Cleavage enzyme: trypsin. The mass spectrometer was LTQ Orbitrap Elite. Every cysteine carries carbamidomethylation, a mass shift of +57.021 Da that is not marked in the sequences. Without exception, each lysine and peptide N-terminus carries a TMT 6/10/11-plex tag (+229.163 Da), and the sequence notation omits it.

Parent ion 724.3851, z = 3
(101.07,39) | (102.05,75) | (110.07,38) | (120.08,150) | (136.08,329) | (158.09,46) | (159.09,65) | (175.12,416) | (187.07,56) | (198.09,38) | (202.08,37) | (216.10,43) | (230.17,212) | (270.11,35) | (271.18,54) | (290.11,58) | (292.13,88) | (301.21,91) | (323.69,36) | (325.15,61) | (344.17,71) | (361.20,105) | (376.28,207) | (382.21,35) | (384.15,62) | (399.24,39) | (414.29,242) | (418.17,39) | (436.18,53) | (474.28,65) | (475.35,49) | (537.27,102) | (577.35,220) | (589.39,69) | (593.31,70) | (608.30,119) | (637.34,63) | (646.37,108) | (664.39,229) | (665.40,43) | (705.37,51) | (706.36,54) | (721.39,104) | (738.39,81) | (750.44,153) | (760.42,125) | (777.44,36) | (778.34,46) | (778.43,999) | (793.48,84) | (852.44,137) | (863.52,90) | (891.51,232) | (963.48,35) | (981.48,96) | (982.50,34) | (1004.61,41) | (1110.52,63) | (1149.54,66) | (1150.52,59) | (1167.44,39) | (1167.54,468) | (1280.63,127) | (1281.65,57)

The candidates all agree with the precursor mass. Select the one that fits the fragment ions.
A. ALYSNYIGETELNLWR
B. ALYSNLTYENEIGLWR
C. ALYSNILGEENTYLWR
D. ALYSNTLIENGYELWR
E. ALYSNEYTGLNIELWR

Answer: C (ALYSNILGEENTYLWR).

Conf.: 99%
Ion assignments:
| m/z | ion |
|---|---|
| 175.12 | y1 +R |
| 361.20 | y2 +W |
| 474.28 | y3 +L |
| 637.34 | y4 +Y |
| 738.39 | y5 +T |
| 852.44 | y6 +N |
| 981.48 | y7 +E |
| 1110.52 | y8 +E |
| 1167.54 | y9 +G |
| 1280.63 | y10 +L |
| 301.21 | b1 +A |
| 414.29 | b2 +L |
| 577.35 | b3 +Y |
| 664.39 | b4 +S |
| 778.43 | b5 +N |
| 891.51 | b6 +I |
| 158.09 | y1-NH3 |
| 344.17 | y2-NH3 |
| 1149.54 | y9-H2O |
| 1150.52 | y9-NH3 |
| 646.37 | b4-H2O |
| 760.42 | b5-H2O |
| 750.44 | a5 |
| 863.52 | a6 |
| 187.07 | int GE |
| 198.09 | int NT-H2O |
| 202.08 | int SN |
| 216.10 | int NT |
| 102.05 | Imm-E |
| 136.08 | Imm-Y |
| 159.09 | Imm-W |
| 230.17 | tag ion |